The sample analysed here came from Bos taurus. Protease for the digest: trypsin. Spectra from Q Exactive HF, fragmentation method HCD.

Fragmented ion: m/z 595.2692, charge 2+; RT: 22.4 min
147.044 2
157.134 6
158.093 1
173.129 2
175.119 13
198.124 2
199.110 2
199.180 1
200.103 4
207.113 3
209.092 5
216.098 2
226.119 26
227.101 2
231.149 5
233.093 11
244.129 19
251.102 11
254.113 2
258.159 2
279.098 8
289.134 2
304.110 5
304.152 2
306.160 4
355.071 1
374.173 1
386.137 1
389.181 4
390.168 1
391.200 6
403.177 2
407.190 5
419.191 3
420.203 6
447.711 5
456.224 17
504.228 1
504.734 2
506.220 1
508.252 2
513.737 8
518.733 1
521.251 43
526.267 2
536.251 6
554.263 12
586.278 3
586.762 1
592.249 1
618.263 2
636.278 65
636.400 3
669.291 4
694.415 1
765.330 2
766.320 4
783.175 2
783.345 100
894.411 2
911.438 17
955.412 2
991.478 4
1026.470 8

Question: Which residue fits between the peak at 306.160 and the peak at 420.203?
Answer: Difference 114.043, in line with asparagine (N) (residue mass 114.043).

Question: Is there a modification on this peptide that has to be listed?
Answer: Nope.

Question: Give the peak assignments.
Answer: 158.093 = y1-NH3 | 175.119 = y1 | 216.098 = internal-TN | 244.129 = internal-DK | 251.102 = a2 | 279.098 = b2 | 289.134 = y2-NH3 | 306.160 = y2 | 389.181 = b3-H2O | 390.168 = b3-NH3 | 391.200 = internal-DKF | 403.177 = y3-NH3 | 407.190 = b3 | 420.203 = y3 | 447.711 = y7-NH3^2 | 456.224 = y7^2 | 504.228 = y4-NH3 | 504.734 = y8-H2O^2 | 513.737 = y8^2 | 521.251 = y4 | 526.267 = a4 | 536.251 = b4-H2O | 554.263 = b4 | 586.762 = precursor-NH3^2 | 618.263 = y5-H2O | 636.278 = y5 | 669.291 = b5 | 765.330 = y6-H2O | 766.320 = y6-NH3 | 783.345 = y6 | 894.411 = y7-NH3 | 911.438 = y7 | 1026.470 = y8

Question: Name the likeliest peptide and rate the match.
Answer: YDKFDTNMR
Conf.: 0.99

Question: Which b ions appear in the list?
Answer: b2, b3, b4 and b5.

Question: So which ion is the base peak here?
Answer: The peak at m/z 783.345 belongs to y6, i.e. the last 6 residues (FDTNMR), charge 1+.